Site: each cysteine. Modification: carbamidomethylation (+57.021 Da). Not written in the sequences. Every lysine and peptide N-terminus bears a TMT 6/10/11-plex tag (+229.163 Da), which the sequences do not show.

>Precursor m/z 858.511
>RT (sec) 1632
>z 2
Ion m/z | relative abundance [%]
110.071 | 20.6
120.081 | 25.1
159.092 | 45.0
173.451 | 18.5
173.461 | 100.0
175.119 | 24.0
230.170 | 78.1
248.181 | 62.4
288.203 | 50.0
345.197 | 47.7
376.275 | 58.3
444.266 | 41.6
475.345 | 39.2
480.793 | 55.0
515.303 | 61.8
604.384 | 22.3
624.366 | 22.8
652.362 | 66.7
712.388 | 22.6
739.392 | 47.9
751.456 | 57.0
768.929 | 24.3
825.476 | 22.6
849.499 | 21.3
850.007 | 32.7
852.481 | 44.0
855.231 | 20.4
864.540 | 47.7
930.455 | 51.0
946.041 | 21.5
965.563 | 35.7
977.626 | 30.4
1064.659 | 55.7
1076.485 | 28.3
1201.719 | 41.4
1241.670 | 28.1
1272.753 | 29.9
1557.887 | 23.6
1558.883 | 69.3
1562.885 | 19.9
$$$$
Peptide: DVAHSIIFEVK
Probability: 99%
Not ruled out: none in contention
Modifications: only the fixed ones; Share of listed intensity explained: 59%; Measured neutral mass: 1715.007 Da; Order not shown by the fragments: none
Peak assignments: 376.28 = y1 | 475.35 = y2 | 604.38 = y3 | 751.46 = y4 | 864.54 = y5 | 977.63 = y6 | 1064.66 = y7 | 1201.72 = y8 | 1272.75 = y9 | 345.20 = b1 | 444.27 = b2 | 515.30 = b3 | 652.36 = b4 | 739.39 = b5 | 852.48 = b6 | 965.56 = b7 | 1241.67 = b9 | 624.37 = a4 | 849.50 = precursor-H2O++ | 110.07 = imm. H | 120.08 = imm. F | 230.17 = whole tag | 850.01 = precursor-H2O++ iso1

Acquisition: The biological material was derived from Homo sapiens. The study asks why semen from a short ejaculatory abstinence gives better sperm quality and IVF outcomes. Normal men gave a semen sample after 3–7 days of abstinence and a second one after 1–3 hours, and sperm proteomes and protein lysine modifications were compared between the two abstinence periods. The sample: material: sperm from semen; clinical group: normal. Proteins were cut into peptides with trypsin. MS instrument: Orbitrap Fusion | fragmentation: HCD.